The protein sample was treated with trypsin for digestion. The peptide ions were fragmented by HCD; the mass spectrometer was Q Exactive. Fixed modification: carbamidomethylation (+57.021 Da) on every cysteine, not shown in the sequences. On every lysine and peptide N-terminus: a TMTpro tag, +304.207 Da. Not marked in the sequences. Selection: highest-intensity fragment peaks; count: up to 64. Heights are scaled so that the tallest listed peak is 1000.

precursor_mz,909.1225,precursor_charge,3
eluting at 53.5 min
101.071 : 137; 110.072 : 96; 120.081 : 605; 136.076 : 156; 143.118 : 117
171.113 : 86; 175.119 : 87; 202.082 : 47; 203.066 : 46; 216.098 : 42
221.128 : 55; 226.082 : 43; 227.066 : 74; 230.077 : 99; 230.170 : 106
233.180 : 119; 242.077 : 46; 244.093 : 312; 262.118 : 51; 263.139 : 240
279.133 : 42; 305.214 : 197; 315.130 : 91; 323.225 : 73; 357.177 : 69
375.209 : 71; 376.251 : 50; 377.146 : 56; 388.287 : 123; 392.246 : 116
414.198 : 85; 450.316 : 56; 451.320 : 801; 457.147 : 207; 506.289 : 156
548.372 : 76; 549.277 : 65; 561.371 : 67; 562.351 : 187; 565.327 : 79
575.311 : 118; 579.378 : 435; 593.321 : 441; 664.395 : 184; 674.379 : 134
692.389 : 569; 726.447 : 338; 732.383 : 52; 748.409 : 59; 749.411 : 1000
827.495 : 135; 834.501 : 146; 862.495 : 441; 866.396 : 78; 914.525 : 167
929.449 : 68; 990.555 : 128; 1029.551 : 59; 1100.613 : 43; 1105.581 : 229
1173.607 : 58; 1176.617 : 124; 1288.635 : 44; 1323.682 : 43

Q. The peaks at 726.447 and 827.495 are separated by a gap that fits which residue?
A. The distance between the peaks is 101.048, which fits the residue mass of threonine (T), 101.048.

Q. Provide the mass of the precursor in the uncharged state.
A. 2724.346 Da, the result of (m/z minus 1.00728) times 3.

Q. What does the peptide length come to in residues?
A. Residue count: 20.

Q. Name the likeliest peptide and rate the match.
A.
1. SNSVGIQDAFNDGSDSTFQK	very high, 99%

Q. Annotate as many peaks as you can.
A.
  451.320 y1
  579.378 y2
  726.447 y3
  827.495 y4
  914.525 y5
  1029.551 y6
  1173.607 y8
  1288.635 y9
  392.246 b1
  506.289 b2
  593.321 b3
  692.389 b4
  749.411 b5
  862.495 b6
  990.555 b7
  1105.581 b8
  1176.617 b9
  1323.682 b10
  561.371 y2-H2O
  562.351 y2-NH3
  575.311 b3-H2O
  674.379 b4-H2O
  732.383 b5-NH3
  565.327 a3
  664.395 a4
  834.501 a6
  143.118 internal GI-CO
  171.113 internal GI
  202.082 internal NS
  203.066 internal SD
  216.098 internal QD-CO
  230.077 internal ND
  244.093 internal QD
  262.118 internal FN
  315.130 internal QDA
  357.177 internal IQD
  377.146 internal FND
  414.198 internal GIQD
  101.071 immonium Q
  120.081 immonium F
  305.214 whole tag